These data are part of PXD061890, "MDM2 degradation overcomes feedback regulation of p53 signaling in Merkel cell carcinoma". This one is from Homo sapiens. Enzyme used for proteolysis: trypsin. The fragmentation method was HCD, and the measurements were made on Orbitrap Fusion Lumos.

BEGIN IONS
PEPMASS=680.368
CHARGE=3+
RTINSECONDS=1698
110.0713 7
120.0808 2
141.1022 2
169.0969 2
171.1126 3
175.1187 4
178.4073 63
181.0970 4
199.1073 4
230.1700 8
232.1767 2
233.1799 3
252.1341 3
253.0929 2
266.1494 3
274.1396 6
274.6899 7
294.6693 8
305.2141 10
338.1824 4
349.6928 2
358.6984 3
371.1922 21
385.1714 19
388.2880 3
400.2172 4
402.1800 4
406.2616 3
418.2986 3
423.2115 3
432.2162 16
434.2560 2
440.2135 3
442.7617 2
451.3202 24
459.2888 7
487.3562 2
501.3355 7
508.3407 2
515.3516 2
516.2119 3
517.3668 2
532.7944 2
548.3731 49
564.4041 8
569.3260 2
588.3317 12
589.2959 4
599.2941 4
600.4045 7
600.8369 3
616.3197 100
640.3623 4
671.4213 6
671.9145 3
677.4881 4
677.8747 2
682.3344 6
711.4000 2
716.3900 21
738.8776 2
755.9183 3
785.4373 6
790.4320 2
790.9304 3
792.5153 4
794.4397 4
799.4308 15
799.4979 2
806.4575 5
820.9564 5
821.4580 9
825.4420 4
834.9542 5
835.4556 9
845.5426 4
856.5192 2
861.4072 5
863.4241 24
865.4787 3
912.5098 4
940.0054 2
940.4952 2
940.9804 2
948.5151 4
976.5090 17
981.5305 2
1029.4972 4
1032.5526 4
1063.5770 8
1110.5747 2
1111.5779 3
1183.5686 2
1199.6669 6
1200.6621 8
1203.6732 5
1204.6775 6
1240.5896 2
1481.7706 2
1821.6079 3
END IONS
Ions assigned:
451.32 → y1
548.37 → y2
274.69 → y2^2
794.44 → y4
865.48 → y5
1063.58 → y7
459.29 → b2
588.33 → b3
716.39 → b4
863.42 → b5
976.51 → b6
948.52 → y6-H2O
799.43 → b5-CH4SO
912.51 → b6-CH4SO
385.17 → int. PTAD
516.21 → int. PTADM
305.21 → intact tag
First choice: [+304.2071]-PGEQM[+15.9949]IPTADMPK[+304.2071] [99%]
Modified residues: a TMTpro tag on the N-terminus, oxidation on M5 and a TMTpro tag on K13; Elemental formula: C76[13C]14H149N17[15N]4O27S2; Calculated monoisotopic mass: 2038.0724 Da; Bonds covered: 9 of 12; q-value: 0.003; Source protein: Lysine-specific demethylase 9 (RSBN1, Q5VWQ0); Organism: Homo sapiens; Precursor neutral mass: 2038.082 Da; Stretches of unproven order: P1-G2, P7-T8, D10-M11